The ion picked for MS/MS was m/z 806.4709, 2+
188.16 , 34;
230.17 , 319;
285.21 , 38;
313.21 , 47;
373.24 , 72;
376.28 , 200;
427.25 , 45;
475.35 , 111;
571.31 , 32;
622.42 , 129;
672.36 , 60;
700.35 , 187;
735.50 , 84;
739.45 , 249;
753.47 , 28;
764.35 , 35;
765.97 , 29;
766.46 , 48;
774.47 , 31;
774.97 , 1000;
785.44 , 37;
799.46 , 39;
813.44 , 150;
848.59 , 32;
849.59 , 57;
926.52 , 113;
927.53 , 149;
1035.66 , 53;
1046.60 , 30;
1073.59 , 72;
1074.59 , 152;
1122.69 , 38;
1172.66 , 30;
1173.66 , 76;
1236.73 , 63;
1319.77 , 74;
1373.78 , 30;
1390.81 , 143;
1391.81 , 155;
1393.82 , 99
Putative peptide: (+229.16)-M(+15.99)NSGEILFVK(+229.16)
Conf.: 90%
Modifications: a TMT 6/10/11-plex tag on the N-terminus, oxidation on M1 and a TMT 6/10/11-plex tag on K10
Elemental formula: C67[13C]8H124N14[15N]2O20S
Calculated mass: 1610.9108 Da
Precursor error: +10.2 ppm
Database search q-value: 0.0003
Source protein: CRISPR-associated protein, CT1132 family (Dhaf_3938, B8FSG4)
Residues: 1-10
Protein's organism: Desulfitobacterium hafniense
Neutral mass: 1610.927 Da
Order not shown by the fragments: M1-E5
Peak labels:
* 230.17 = whole tag
* 376.28 = y1
* 427.25 = b2-64
* 475.35 = y2
* 571.31 = b4-64
* 622.42 = y3
* 700.35 = b5-64
* 735.50 = y4
* 764.35 = b5
* 774.47 = prec-64^2
* 813.44 = b6-64
* 848.59 = y5
* 926.52 = b7-64
* 1073.59 = b8-64
* 1172.66 = b9-64

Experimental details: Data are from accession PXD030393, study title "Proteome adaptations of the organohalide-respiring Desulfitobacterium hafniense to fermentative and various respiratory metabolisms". The analysed material came from Desulfitobacterium hafniense DCB-2. Sample details: strain: DCB-2; material: cells; extract: OFF-Gel peptide fraction; fraction: 05. Digest: trypsin. Fragmentation was carried out by HCD, with Orbitrap Fusion Lumos as the instrument.